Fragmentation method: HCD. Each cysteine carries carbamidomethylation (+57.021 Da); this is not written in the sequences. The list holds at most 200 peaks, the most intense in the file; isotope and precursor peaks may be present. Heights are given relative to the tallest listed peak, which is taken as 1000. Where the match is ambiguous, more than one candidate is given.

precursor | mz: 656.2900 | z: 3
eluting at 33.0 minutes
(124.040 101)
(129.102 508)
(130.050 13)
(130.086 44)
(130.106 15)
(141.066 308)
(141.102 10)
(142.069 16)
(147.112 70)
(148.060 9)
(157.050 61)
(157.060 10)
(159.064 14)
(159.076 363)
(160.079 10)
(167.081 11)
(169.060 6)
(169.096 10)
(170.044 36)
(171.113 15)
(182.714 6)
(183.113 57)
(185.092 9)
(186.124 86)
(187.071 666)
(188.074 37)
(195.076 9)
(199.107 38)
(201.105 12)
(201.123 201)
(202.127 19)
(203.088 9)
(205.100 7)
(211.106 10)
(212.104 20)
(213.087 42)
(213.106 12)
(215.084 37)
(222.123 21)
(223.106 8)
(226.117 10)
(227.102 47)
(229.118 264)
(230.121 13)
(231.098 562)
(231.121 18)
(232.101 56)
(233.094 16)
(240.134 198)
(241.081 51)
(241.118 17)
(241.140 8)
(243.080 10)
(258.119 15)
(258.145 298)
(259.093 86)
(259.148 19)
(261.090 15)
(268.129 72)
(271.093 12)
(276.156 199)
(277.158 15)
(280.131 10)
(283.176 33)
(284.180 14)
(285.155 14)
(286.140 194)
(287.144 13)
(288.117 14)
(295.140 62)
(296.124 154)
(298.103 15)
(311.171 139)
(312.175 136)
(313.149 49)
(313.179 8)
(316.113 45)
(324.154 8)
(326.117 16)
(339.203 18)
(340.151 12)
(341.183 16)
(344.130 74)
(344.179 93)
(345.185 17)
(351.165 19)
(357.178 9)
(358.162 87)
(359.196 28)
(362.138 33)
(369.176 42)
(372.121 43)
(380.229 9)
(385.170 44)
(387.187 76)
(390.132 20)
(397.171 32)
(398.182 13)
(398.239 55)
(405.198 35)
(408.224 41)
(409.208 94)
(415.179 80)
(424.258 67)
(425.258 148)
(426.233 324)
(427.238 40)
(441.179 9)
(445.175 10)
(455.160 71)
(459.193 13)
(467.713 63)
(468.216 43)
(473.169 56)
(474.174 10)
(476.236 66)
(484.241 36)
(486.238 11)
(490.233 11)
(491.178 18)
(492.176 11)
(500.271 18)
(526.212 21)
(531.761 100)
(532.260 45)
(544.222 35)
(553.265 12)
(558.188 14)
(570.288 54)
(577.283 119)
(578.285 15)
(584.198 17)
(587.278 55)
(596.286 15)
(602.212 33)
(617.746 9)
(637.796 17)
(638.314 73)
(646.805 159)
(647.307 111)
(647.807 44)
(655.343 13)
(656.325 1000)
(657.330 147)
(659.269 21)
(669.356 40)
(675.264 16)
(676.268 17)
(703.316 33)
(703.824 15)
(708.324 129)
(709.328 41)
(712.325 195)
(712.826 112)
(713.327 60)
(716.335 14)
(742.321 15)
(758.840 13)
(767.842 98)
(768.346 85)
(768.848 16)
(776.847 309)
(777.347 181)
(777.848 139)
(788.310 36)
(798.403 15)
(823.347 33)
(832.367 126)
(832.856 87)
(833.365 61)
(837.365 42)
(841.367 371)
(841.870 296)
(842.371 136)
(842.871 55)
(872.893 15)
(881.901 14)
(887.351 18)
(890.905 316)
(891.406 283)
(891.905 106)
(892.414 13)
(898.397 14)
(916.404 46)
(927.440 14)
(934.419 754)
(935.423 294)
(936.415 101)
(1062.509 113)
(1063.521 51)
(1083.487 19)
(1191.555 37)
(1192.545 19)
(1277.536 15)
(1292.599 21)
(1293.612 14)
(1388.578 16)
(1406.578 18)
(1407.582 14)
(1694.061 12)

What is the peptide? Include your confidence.
GEVEEMTEKPEMTAEEK
ID confidence: 99%

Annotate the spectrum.
129.102 (y1-H2O); 130.086 (y1-NH3); 130.106 (y1-H2O 13C); 147.112 (y1); 159.076 (a2); 160.079 (a2 13C); 169.060 (b2-H2O); 187.071 (b2); 188.074 (b2 13C); 199.107 (PE-CO internal); 201.123 (EV-CO internal); 202.127 (EV-CO internal 13C); 205.100 (MT-CO internal); 211.106 (EV-H2O internal); 213.087 (TE-H2O internal); 215.084 (MT-H2O internal); 227.102 (PE internal); 229.118 (EV internal); 230.121 (EV internal 13C); 231.098 (TE internal); 232.101 (TE internal 13C); 233.094 (MT internal); 241.081 (EE-H2O internal); 243.080 (EM-H2O internal); 258.145 (a3); 259.093 (EE internal); 259.148 (a3 13C); 261.090 (EM internal); 268.129 (b3-H2O); 276.156 (y2); 277.158 (y2 13C); 286.140 (b3); 287.144 (b3 13C); 340.151 (EVE-H2O internal); 341.183 (TEK-H2O internal); 344.130 (EMT-H2O internal); 358.162 (EVE internal); 359.196 (TEK internal); 362.138 (EMT internal); 372.121 (EEM-H2O internal); 387.187 (y3-H2O); 390.132 (EEM internal); 397.171 (b4-H2O); 405.198 (y3); 415.179 (b4); 459.193 (PEMT internal); 467.713 (y8++); 468.216 (y8++ 13C); 476.236 (y4); 484.241 (EKPE internal); 486.238 (KPEM internal); 490.233 (MTEK internal); 491.178 (EEMT internal); 526.212 (b5-H2O); 531.761 (y9++); 532.260 (y9++ 13C); 544.222 (b5); 577.283 (y5); 578.285 (y5 13C); 587.278 (y10-H2O++); 596.286 (y10++); 637.796 (y11-H2O++); 646.805 (y11++); 647.307 (y11++ 13C); 647.807 (y11++ 13C2); 659.269 (PEMTAE internal); 675.264 (b6); 703.316 (y12-H2O++); 703.824 (y12-H2O++ 13C); 708.324 (y6); 709.328 (y6 13C); 712.325 (y12++); 712.826 (y12++ 13C); 713.327 (y12++ 13C2); 767.842 (y13-H2O++); 768.346 (y13-H2O++ 13C); 768.848 (y13-H2O++ 13C2); 776.847 (y13++); 777.347 (y13++ 13C); 777.848 (y13++ 13C2); 832.367 (y14-H2O++); 832.856 (y14-NH3++); 833.365 (y14-NH3++ 13C); 837.365 (y7); 841.367 (y14++); 841.870 (y14++ 13C); 842.371 (y14++ 13C2); 842.871 (y14++ 13C3); 881.901 (y15-H2O++); 887.351 (b8-H2O); 890.905 (y15++); 891.406 (y15++ 13C); 891.905 (y15++ 13C2); 892.414 (y15++ 13C3); 916.404 (y8-H2O); 934.419 (y8); 935.423 (y8 13C); 1062.509 (y9); 1063.521 (y9 13C); 1191.555 (y10); 1292.599 (y11); 1293.612 (y11 13C)